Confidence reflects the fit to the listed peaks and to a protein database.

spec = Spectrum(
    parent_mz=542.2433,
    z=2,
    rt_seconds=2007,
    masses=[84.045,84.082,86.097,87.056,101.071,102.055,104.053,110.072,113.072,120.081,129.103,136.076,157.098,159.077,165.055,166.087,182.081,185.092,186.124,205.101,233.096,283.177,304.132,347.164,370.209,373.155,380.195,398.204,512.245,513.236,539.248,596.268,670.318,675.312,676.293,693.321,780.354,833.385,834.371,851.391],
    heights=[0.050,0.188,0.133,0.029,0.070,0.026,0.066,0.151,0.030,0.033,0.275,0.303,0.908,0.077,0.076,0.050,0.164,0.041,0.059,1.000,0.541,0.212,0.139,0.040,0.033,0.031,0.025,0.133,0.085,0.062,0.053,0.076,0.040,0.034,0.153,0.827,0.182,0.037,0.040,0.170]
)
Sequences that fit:
1) TMASPGKDNY (0.99)
Chemical formula: C45H70N12O17S; Mass error: +1.6 ppm; Matched intensity: 85%; Cleavages seen: 6 of 9; Measured neutral mass: 1082.472 Da; Order taken from the database: T1-M2, K7-N9
Peaks accounted for: y1 182.081 | y4 539.248 | y5 596.268 | y6 693.321 | y6++ 347.164 | y7 780.354 | y8 851.391 | b2 233.096 | b3 304.132 | y6-H2O 675.312 | y6-NH3 676.293 | y8-H2O 833.385 | y8-NH3 834.371 | b4-H2O 373.155 | a2 205.101 | internal-SP-CO 157.098 | internal-AS 159.077 | internal-SP 185.092 | internal-GK 186.124 | internal-PGK 283.177 | internal-SPGK 370.209 | internal-PGKD 398.204 | internal-PGKDN 512.245 | imm. K-NH3 84.082 | imm. N 87.056 | imm. M 104.053 | imm. Y 136.076

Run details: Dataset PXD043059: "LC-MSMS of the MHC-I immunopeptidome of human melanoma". The biological source of the sample is Homo sapiens. Conditions of this sample: extract: MHC class I immunoprecipitated peptides. Protease treatment was omitted before the peptides were measured. Spectrometer: orbitrap.